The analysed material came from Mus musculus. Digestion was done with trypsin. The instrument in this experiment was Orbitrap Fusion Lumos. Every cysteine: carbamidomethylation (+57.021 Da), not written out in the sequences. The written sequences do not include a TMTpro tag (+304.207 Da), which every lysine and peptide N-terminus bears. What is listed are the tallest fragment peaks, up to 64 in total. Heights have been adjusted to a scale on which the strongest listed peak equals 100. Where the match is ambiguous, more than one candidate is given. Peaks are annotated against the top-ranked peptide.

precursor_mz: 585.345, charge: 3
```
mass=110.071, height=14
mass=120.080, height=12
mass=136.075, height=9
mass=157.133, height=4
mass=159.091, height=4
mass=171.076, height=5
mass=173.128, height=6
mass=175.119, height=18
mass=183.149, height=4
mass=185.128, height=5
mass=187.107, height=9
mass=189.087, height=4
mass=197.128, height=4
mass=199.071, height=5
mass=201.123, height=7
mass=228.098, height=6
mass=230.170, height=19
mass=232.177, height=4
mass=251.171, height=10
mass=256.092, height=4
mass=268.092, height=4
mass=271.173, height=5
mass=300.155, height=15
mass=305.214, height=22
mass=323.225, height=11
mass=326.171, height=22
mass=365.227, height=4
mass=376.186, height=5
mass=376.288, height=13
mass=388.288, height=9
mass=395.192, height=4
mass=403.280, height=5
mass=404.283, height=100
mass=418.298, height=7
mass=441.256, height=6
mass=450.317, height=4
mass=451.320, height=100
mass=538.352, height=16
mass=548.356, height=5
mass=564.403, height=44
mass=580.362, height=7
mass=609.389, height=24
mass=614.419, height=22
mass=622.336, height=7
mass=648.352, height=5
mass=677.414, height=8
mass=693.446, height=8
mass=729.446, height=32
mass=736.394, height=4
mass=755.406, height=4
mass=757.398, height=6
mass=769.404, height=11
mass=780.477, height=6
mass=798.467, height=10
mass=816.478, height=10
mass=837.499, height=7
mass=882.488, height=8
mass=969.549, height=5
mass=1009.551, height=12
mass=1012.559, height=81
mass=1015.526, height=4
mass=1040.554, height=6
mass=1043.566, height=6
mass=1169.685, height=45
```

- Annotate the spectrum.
  451.320	y_1
564.403	y_2
693.446	y_3
780.477	y_4
837.499	y_5
404.283	b_1
614.419	b_3
729.446	b_4
816.478	b_5
798.467	b_5-H2O
1043.566	b_8-H2O
376.288	a_1
171.076	int ST-H2O
189.087	int ST
326.171	int PLD
305.214	intact tag

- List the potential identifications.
  VPLDSTGSELK
ID confidence: very high, 99%
Alternatives: none
Probable co-eluting peptide: TSEFLLR, 2+, precursor 585.35. Ions: y_1 175.119, y_4 548.356, b_3 622.336, b_4 769.404, b_5 882.488